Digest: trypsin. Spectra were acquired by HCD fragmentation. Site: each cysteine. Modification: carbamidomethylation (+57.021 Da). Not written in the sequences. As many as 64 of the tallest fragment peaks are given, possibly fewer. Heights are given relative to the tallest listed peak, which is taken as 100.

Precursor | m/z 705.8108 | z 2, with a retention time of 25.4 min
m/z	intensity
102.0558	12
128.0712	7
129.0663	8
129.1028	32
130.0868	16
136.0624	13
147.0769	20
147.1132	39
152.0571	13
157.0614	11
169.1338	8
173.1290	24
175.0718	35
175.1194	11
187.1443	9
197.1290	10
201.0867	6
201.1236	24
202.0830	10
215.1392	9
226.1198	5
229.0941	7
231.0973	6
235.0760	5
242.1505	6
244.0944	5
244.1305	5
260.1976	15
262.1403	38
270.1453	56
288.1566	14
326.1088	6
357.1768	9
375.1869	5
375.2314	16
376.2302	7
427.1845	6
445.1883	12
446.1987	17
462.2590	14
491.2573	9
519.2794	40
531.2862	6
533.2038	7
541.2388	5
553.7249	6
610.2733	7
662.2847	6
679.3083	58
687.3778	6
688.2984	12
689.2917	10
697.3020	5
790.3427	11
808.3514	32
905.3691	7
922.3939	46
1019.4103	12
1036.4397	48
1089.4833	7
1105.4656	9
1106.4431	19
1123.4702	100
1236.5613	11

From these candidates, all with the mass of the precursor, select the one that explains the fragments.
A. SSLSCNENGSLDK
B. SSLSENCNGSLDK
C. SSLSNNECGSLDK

Answer: C, SSLSNNECGSLDK.

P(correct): 99%
Fragment matches: imm E 102.0558, y1-H2O+ 129.1028, y1-NH3+ 130.0868, a2+ 147.0769, y1+ 147.1132, b2-H2O+ 157.0614, SL-CO internal 173.1290, b2+ 175.0718, SL internal 201.1236, SN internal 202.0830, NN internal 229.0941, NE internal 244.0944, y2-H2O+ 244.1305, y2+ 262.1403, b3-H2O+ 270.1453, b3+ 288.1566, b4-H2O+ 357.1768, b4+ 375.1869, y4+ 462.2590, y5+ 519.2794, y10-NH3++ 553.7249, y11-NH3++ 610.2733, y6+ 679.3083, prec-NH3++ 697.3020, y7-H2O+ 790.3427, y7+ 808.3514, y8-NH3+ 905.3691, y8+ 922.3939, y9-NH3+ 1019.4103, y9+ 1036.4397, y10-H2O+ 1105.4656, y10-NH3+ 1106.4431, y10+ 1123.4702, y11+ 1236.5613